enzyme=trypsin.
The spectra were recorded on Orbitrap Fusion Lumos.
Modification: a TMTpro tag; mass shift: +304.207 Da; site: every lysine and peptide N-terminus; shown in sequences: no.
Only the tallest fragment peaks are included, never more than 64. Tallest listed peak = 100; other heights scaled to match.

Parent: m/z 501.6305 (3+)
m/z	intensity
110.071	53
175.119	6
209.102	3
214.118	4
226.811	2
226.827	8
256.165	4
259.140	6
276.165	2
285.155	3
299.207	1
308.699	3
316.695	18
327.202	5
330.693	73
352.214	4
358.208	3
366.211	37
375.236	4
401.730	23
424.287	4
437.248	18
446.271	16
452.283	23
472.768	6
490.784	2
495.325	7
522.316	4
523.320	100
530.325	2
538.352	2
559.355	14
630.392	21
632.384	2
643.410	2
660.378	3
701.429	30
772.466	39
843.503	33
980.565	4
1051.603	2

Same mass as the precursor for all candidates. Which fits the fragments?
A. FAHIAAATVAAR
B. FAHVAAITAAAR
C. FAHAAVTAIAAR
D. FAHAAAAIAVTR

D: FAHAAAAIAVTR. Match counts for b and y ions: 9 for A, 9 for B, 13 for C and 20 for D.

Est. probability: 99%
Fragment assignments:
* 110.071 = immonium H
* 175.119 = y1
* 209.102 = internal AH
* 214.118 = internal AAA
* 256.165 = internal AAI
* 259.140 = y2-17
* 276.165 = y2
* 285.155 = internal AAAA
* 327.202 = internal AAAI
* 330.693 = b3^2+
* 358.208 = y3-17
* 366.211 = b4^2+
* 375.236 = y3
* 401.730 = b5^2+
* 424.287 = a1
* 437.248 = b6^2+
* 446.271 = y4
* 452.283 = b1
* 472.768 = b7^2+
* 490.784 = y10^2+
* 495.325 = a2
* 523.320 = b2
* 559.355 = y5
* 630.392 = y6
* 632.384 = a3
* 660.378 = b3
* 701.429 = y7
* 772.466 = y8
* 843.503 = y9
* 980.565 = y10
* 1051.603 = y11